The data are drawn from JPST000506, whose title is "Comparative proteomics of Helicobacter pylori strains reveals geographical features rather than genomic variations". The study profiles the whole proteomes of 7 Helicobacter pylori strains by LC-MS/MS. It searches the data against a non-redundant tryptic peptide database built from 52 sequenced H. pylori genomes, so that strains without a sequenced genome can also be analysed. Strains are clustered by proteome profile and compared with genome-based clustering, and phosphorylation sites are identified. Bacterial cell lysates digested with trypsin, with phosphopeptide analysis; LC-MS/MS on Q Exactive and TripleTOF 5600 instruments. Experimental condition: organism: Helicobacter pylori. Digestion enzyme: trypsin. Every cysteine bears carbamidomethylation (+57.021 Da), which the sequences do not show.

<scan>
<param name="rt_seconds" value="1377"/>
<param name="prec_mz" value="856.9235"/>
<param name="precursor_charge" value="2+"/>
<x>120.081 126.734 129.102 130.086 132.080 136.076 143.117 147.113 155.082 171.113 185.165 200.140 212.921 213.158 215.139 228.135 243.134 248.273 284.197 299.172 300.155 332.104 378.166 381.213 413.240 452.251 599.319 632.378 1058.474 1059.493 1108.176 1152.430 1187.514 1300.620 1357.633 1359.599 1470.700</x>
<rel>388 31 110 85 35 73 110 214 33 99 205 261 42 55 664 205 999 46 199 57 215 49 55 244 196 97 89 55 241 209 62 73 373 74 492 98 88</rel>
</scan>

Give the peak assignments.
y1 +K 147.113, y3 +SF 381.213, y4 +A 452.251, y5 +F 599.319, y9 1058.474, y10 +E 1187.514, y12 +GL 1357.633, y13 +I 1470.700, b2 +IE 243.134, b4 +IG 413.240, y1-H2O 129.102, y1-NH3 130.086, a2 215.139, int. IG-CO 143.117, int. IG 171.113, int. IGL 284.197, int. EIG 300.155, imm. F 120.081

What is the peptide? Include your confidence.
* IEIGLEEDNTFASFK	0.99